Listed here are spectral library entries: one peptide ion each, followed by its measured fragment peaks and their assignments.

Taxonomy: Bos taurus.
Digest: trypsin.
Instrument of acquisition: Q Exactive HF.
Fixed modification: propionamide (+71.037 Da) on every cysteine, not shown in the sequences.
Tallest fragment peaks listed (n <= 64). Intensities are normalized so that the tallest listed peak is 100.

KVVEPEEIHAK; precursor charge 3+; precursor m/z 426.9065
(101.108, 11) a1
(102.055, 82) imm E
(104.053, 11)
(110.071, 99) imm H
(120.081, 11)
(129.102, 100) y1-H2O
(130.086, 22) y1-NH3
(136.076, 82)
(147.112, 32) y1
(171.149, 25) internal VV-CO
(173.128, 24)
(175.119, 17)
(183.149, 28)
(193.109, 13)
(199.108, 20) internal EP-CO
(199.145, 15) internal VV
(201.123, 28) y2-NH3
(207.113, 15)
(209.105, 21) internal HA
(211.144, 9) b2-NH3
(212.960, 10)
(213.124, 11)
(218.149, 27) y2
(227.101, 19) internal EP
(229.119, 16) internal VE
(234.650, 14) y4²⁺
(235.107, 7)
(251.150, 10) internal IH
(254.168, 8)
(269.106, 19)
(290.166, 15) y5-H2O²⁺
(310.212, 7) b3-NH3
(312.178, 8)
(327.238, 17) b3
(355.209, 44) y3
(380.193, 10) internal EIH
(394.208, 13)
(395.227, 10)
(412.219, 47) y7²⁺
(421.238, 8)
(423.145, 14)
(438.271, 13) b4-H2O
(439.253, 18) b4-NH3
(441.155, 15)
(451.232, 9) internal EIHA
(456.282, 46) b4
(467.734, 9) y8-H2O²⁺
(468.297, 27) y4
(472.714, 16)
(484.687, 7)
(490.264, 8)
(553.334, 12) b5
(579.324, 9) y5-H2O
(597.335, 44) y5
(619.311, 15)
(676.339, 17)
(682.380, 11) b6
(708.363, 19) y6-H2O
(718.319, 10)
(726.381, 21) y6
(787.405, 9)
(823.429, 29) y7
(847.352, 7)
(934.463, 8) y8-H2O
Reliability: almost certain, 99%

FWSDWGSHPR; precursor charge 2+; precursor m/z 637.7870
(101.071, 3)
(104.052, 4)
(104.599, 5)
(104.605, 3)
(110.071, 6) imm H
(117.419, 3)
(118.040, 2)
(120.081, 61) imm F
(129.102, 10)
(130.065, 12)
(132.080, 11)
(136.076, 7)
(147.112, 6)
(157.133, 4)
(159.077, 3)
(159.092, 24) imm W
(175.086, 87)
(175.118, 13) y1
(185.128, 3)
(187.087, 21)
(188.946, 2)
(199.178, 2)
(201.125, 4)
(209.386, 2)
(212.965, 7)
(229.117, 3)
(272.172, 29) y2
(284.674, 2)
(288.202, 3)
(289.131, 3)
(302.111, 3) internal DW
(303.559, 3)
(304.127, 3)
(305.163, 4)
(306.159, 65) a2
(334.154, 36) b2
(343.911, 3)
(370.182, 4) y6²⁺
(389.143, 3) internal WSD
(409.229, 6) y3
(462.204, 5) y8-H2O²⁺
(471.215, 6) y8²⁺
(496.261, 7) y4
(514.879, 3)
(536.213, 3) b4
(547.228, 3)
(553.282, 37) y5
(555.241, 5) y9-H2O²⁺
(555.738, 8) y9-NH3²⁺
(564.251, 7) y9²⁺
(570.768, 3)
(577.042, 2)
(619.317, 9)
(620.295, 4)
(628.782, 3) precursor-H2O²⁺
(721.353, 3) y6-H2O
(732.392, 4)
(739.360, 53) y6
(854.387, 18) y7
(923.409, 6) y8-H2O
(924.397, 5) y8-NH3
(941.420, 100) y8
(1127.505, 5) y9
(1144.005, 3)
Reliability: almost certain, 99%